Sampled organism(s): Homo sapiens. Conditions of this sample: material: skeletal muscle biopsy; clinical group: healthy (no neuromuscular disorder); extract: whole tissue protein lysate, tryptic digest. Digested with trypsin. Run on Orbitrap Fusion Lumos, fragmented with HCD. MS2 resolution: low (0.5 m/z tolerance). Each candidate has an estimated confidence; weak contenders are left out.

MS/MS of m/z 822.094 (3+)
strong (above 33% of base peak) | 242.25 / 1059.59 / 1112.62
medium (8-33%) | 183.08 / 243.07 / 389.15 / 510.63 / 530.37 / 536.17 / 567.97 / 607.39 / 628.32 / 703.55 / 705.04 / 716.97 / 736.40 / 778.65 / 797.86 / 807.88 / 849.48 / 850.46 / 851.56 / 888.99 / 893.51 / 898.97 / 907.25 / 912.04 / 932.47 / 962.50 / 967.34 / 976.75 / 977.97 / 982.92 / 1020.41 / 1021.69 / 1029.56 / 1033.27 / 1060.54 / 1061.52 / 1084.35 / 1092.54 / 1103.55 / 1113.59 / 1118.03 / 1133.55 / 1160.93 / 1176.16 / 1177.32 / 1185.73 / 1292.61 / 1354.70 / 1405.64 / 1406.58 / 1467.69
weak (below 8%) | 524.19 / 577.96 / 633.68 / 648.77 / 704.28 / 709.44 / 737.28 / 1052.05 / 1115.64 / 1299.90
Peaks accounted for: 389.15 [y4], 536.17 [y5 +F], 607.39 [y6 +A], 736.40 [y7 +E], 849.48 [y8 +L], 962.50 [y9 +L], 1059.59 [y10 +P], 530.37 [y10^2+], 976.75 [y18^2+], 1033.27 [y19^2+ +L], 1176.16 [y22^2+ +QGT], 242.25 [b2 +IQ], 907.25 [b8], 1020.41 [b9 +I], 1133.55 [b10 +I], 1405.64 [b13 +SAN], 703.55 [b13^2+], 1029.56 [b19-H2O^2+], 737.28 [y7 M+1], 850.46 [y8 M+1], 1060.54 [y10 M+1]
Possible sequences:
1) IQGTLEDQIISANPLLEAFGNAK with a sodium ion in place of a proton (+21.982 Da) (unlocalised), probability 0.90
Source protein: Myosin-2 (MYH2, Q9UKX2); Residues: 215-237; Neutral mass: 2463.260 Da